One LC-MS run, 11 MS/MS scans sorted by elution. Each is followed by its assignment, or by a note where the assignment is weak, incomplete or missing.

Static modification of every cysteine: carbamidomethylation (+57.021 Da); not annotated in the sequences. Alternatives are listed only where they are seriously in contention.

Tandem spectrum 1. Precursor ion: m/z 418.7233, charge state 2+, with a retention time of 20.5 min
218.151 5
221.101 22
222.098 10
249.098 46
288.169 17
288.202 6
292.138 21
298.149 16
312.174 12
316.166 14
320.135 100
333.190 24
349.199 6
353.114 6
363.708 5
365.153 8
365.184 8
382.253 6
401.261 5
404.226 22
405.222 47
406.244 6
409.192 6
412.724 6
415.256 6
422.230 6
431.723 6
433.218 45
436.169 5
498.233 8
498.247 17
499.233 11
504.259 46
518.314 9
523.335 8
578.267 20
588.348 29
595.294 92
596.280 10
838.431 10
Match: none found

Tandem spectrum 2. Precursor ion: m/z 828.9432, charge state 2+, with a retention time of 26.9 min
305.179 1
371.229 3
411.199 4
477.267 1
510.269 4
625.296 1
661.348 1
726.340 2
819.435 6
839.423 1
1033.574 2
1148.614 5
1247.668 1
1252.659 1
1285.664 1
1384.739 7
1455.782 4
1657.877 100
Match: KLEPASQ(deam)QILENASK (confidence 15%) or KLEPASQQ(deam)ILENASK (confidence 15%) or KLEPASQQILENASK isolated at M+1 (confidence 15%)
Annotation, taking the likeliest candidate: {"305.179": "y3", "371.229": "b3", "661.348": "y6"}

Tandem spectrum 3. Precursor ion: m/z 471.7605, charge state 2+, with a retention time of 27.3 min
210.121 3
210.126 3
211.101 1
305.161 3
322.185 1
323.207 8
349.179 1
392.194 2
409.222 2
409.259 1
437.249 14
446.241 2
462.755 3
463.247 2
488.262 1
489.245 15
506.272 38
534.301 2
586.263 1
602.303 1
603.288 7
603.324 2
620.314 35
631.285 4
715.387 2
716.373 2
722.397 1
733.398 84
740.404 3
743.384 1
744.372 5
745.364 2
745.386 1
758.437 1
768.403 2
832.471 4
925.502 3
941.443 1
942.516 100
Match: unidentified

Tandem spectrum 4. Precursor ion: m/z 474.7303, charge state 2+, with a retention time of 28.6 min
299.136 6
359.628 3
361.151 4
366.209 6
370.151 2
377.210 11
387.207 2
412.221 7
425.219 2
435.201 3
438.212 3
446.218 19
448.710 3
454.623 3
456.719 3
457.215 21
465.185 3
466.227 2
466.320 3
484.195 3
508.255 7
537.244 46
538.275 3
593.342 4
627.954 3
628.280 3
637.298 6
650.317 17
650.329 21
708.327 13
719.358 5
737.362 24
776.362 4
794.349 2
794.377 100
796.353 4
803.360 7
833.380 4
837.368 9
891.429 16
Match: GPGSICTTR (confidence 99%)
Error: -3.6 ppm; Cleavages seen: 6 of 8
Annotation: {"299.136": "b4", "361.151": "SIC internal", "377.210": "y3", "412.221": "b5", "446.218": "y8++", "466.227": "p-NH3++", "537.244": "y4", "650.329": "y5", "719.358": "y6-H2O", "737.362": "y6", "776.362": "y7-H2O", "794.377": "y7", "891.429": "y8"}

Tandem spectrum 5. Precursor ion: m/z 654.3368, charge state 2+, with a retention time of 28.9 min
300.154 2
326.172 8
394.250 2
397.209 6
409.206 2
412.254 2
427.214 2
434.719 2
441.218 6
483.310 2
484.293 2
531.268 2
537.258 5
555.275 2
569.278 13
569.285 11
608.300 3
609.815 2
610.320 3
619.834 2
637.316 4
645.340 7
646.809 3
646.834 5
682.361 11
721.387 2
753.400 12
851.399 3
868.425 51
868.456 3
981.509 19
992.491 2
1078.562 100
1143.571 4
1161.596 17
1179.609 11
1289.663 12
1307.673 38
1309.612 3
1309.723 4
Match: AGTPIDAIQHER (confidence 99%)
Error: -3.0 ppm; Cleavages seen: 8 of 11
Annotation: {"300.154": "IDA internal", "326.172": "PID internal", "397.209": "PIDA internal", "434.719": "y7++", "441.218": "y3", "531.268": "y9-NH3++", "555.275": "b6", "569.278": "y4", "608.300": "b7-H2O", "609.815": "y11-H2O++", "682.361": "y5", "721.387": "b8-H2O", "753.400": "y6", "851.399": "y7-NH3", "868.425": "y7", "981.509": "y8", "1078.562": "y9", "1161.596": "y10-H2O", "1179.609": "y10", "1307.673": "p"}

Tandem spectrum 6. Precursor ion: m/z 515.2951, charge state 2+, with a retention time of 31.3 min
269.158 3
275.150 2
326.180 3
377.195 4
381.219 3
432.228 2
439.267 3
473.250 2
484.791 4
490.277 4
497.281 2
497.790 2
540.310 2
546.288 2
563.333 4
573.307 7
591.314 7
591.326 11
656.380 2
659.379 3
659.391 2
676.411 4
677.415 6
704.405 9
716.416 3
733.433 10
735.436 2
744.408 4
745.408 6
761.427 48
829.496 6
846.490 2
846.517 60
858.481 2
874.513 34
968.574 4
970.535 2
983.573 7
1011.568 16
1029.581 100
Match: RYGLTLGIH (confidence 99%)
Error: -1.0 ppm; Cleavages seen: 6 of 8
Annotation: {"269.158": "y2", "326.180": "y3", "377.195": "b3", "381.219": "b7++", "439.267": "y4", "473.250": "b4-NH3", "490.277": "b4", "540.310": "y5", "563.333": "a5", "573.307": "b5-H2O", "591.326": "b5", "676.411": "a6", "704.405": "b6", "733.433": "a7", "744.408": "b7-NH3", "761.427": "b7", "846.517": "a8", "874.513": "b8", "1029.581": "p"}

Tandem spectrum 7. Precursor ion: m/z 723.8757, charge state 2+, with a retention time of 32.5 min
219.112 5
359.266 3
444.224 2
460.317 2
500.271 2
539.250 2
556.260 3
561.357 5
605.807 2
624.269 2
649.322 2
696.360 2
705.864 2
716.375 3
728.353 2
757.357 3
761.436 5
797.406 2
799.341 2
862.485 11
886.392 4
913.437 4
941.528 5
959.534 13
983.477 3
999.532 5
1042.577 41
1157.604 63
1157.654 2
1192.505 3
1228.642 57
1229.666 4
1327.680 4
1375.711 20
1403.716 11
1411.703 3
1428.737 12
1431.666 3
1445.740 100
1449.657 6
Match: AFADT(-h2o)PTAETTLVK (confidence 90%)
Error: -2.3 ppm; Cleavages seen: 11 of 13
Annotation: {"219.112": "b2", "359.266": "y3", "460.317": "y4", "561.357": "y5", "757.357": "b8", "761.436": "y7", "862.485": "y8", "886.392": "b9", "941.528": "y9-H2O", "959.534": "y9", "1042.577": "y10", "1157.604": "y11", "1228.642": "y12", "1375.711": "y13"}

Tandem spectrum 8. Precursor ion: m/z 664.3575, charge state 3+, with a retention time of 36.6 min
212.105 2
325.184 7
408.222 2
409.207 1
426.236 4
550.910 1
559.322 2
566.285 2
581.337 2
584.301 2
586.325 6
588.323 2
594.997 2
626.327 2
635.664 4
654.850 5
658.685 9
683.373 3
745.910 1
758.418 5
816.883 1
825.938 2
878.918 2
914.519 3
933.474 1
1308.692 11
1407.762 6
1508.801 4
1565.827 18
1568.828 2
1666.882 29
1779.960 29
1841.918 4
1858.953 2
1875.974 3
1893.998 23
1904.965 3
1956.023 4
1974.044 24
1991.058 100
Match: PNLTGTVHAWRPQGSLTR (confidence 99%)
Error: +0.5 ppm; Cleavages seen: 10 of 17
Annotation: {"212.105": "b2", "325.184": "b3", "408.222": "b4-H2O", "409.207": "b4-NH3", "426.236": "b4", "584.301": "b6", "586.325": "y10++", "654.850": "y11++", "658.685": "p-NH3+++", "683.373": "b7", "745.910": "y13-H2O++", "758.418": "y7", "914.519": "y8", "1308.692": "y11", "1407.762": "y12", "1508.801": "y13", "1565.827": "y14", "1666.882": "y15", "1779.960": "y16", "1875.974": "y17-H2O", "1893.998": "y17", "1991.058": "p"}

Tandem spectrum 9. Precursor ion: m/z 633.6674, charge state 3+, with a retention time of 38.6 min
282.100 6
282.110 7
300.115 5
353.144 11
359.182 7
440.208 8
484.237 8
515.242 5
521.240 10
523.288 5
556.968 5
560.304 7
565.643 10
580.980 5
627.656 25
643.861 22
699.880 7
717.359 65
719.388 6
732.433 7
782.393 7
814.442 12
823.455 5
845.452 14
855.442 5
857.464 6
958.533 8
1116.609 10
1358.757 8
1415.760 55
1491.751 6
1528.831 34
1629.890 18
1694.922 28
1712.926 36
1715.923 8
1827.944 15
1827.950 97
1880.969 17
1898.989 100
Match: ADT(-h2o)TLEGLASLKPVMGEGK (confidence 40%) or ADTT(-h2o)LEGLASLKPVMGEGK (confidence 30%) or AD(-h2o)TTLEGLASLKPVMGEGK (confidence 20%)
Annotation, taking the likeliest candidate: {"353.144": "b4-H2O", "359.182": "y7++", "484.237": "b5", "521.240": "y5", "523.288": "y10++", "627.656": "p-H2O+++", "643.861": "y13++", "717.359": "y7", "845.452": "y8", "958.533": "y9", "1116.609": "y11", "1415.760": "y14", "1528.831": "y15", "1629.890": "y16", "1694.922": "y17-H2O", "1712.926": "y17", "1827.950": "y18", "1898.989": "p"}

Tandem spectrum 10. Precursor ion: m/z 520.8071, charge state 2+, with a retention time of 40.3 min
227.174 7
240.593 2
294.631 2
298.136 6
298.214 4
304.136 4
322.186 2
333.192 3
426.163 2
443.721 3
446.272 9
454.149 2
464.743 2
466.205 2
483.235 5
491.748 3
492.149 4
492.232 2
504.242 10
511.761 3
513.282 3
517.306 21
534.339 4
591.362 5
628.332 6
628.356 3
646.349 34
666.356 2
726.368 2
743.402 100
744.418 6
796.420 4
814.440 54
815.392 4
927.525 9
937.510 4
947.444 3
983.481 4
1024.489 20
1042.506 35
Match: LLAPEALTGR (confidence 99%)
Error: -2.8 ppm; Cleavages seen: 7 of 9
Annotation: {"227.174": "b2", "298.214": "b3", "333.192": "y3", "446.272": "y4", "517.306": "y5", "628.332": "y6-H2O", "646.349": "y6", "726.368": "y7-NH3", "743.402": "y7", "796.420": "y8-H2O", "814.440": "y8", "927.525": "y9"}

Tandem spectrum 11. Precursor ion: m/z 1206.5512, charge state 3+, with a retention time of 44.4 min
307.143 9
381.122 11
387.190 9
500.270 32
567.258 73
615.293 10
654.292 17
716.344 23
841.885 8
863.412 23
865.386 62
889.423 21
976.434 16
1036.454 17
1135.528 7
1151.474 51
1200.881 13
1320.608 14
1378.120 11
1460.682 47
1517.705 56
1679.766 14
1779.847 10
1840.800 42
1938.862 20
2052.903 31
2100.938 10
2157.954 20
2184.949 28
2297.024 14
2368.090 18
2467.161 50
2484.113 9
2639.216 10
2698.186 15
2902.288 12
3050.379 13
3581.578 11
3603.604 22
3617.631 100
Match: VTDAIDTFGGGTANLMNVCYGPLVN(deam)GNPNSPYCK (confidence 99%)
Error: +1.2 ppm; Cleavages seen: 20 of 33
Annotation: {"307.143": "y2", "381.122": "CYG internal", "387.190": "b4", "500.270": "b5", "567.258": "y4", "615.293": "b6", "654.292": "y5", "716.344": "b7", "863.412": "b8", "865.386": "y7", "1036.454": "y9", "1135.528": "b12", "1151.474": "y10", "1200.881": "p-NH3+++", "1320.608": "b14", "1378.120": "y26++", "1460.682": "y13", "1517.705": "y14", "1840.800": "y16", "2100.938": "b20", "2157.954": "b21", "2184.949": "y19", "2368.090": "b23", "2467.161": "b24", "2639.216": "b26", "2698.186": "y25", "2902.288": "y27", "3617.631": "p"}

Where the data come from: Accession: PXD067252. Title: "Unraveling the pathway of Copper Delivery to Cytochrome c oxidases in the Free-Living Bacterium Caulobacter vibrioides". Material from Caulobacter vibrioides NA1000 was analysed. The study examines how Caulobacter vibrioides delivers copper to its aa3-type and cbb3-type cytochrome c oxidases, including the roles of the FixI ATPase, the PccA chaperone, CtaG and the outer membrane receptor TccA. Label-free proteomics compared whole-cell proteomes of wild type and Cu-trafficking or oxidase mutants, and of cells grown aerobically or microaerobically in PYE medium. Experimental condition: strain: NA1000; material: whole cells. Digestion protease: trypsin. Instrument = timsTOF Pro.